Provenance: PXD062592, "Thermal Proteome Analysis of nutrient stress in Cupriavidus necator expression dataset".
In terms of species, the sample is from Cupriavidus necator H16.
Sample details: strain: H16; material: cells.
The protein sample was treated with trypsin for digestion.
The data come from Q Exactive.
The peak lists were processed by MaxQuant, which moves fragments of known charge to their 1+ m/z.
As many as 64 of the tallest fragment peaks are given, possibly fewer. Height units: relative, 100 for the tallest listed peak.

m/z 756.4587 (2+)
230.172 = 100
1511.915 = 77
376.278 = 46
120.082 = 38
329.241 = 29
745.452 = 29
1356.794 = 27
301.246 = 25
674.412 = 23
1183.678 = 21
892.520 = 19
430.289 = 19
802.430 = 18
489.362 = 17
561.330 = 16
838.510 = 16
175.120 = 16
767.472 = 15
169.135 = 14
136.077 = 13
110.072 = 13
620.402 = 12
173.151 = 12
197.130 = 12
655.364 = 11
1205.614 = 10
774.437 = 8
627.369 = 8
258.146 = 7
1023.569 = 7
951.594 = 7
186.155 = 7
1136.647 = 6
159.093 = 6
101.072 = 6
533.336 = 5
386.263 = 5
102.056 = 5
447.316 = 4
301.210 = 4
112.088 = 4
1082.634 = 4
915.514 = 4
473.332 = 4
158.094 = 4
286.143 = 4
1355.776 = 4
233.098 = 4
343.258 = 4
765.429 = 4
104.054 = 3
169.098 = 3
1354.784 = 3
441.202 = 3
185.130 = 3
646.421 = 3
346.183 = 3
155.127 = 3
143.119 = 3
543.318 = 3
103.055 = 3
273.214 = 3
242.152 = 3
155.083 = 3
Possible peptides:
  (tmt)-VTMLAFMIK(tmt): secure
Molecular formula: C65[13C]8H124N12[15N]2O15S2
Monoisotopic mass: 1510.9021 Da
Precursor error: +0.5 ppm
Intensity explained: 67%
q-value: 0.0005
Observed mass: 1510.903 Da
Matched peaks: y1+ 376.278; y2+ 489.362; y3+ 620.402; y4+ 767.472; y5+ 838.510; y6+ 951.594; y7+ 1082.634; y8+ 1183.678; b1+ 329.241; b2+ 430.289; b3+ 561.330; b4+ 674.412; b5+ 745.452; b6+ 892.520; b7+ 1023.569; b8+ 1136.647; b3-H2O+ 543.318; a1+ 301.246; a3+ 533.336; a4+ 646.421; precursor+ 1511.915; internal-LA 185.130; internal-TM 233.098; internal-TML 346.183; immonium M 104.054; immonium F 120.082; tag ion 230.172